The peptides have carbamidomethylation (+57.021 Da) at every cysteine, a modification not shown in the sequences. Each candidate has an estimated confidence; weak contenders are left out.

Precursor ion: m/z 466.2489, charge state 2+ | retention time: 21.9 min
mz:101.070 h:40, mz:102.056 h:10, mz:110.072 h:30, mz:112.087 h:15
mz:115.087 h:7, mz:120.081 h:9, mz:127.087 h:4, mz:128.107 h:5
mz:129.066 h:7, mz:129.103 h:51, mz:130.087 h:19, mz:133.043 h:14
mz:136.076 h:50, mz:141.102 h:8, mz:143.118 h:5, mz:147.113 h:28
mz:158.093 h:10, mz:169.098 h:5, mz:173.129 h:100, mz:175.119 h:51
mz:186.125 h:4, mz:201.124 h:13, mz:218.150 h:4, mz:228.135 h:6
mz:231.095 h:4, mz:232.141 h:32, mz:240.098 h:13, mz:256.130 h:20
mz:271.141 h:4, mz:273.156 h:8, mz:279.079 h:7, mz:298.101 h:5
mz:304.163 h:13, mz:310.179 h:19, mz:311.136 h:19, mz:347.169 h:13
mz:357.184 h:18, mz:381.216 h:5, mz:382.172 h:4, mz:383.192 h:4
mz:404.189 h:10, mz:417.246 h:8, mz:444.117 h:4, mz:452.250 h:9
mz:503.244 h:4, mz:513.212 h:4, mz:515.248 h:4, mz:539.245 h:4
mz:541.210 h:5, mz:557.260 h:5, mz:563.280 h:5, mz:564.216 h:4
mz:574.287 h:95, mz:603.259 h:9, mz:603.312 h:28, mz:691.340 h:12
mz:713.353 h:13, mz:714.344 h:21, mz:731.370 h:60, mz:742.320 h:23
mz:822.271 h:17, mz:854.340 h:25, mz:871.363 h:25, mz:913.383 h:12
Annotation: 175.119 = y1 +R, 304.163 = y2 +E, 417.246 = y3 +I, 603.312 = y5 +GE, 731.370 = y6 +Q, 201.124 = b2 +TV, 515.248 = b5 +QGE, 158.093 = y1-NH3, 713.353 = y6-H2O, 714.344 = y6-NH3, 357.184 = y6-H2O++, 173.129 = a2, 101.070 = Q immonium, 102.056 = E immonium, 112.087 = R-NH3 immonium
Candidate sequences:
1. TVQGEIER (99%)
Mods: none
Share of listed intensity explained: 37%
Bonds covered: 5 of 7
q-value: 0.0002
Order not fixed by the main ion series: T1-V2, G4-E5

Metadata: Conditions of this sample: material: cell pellet. Enzyme used for proteolysis: trypsin. The instrument was Q Exactive.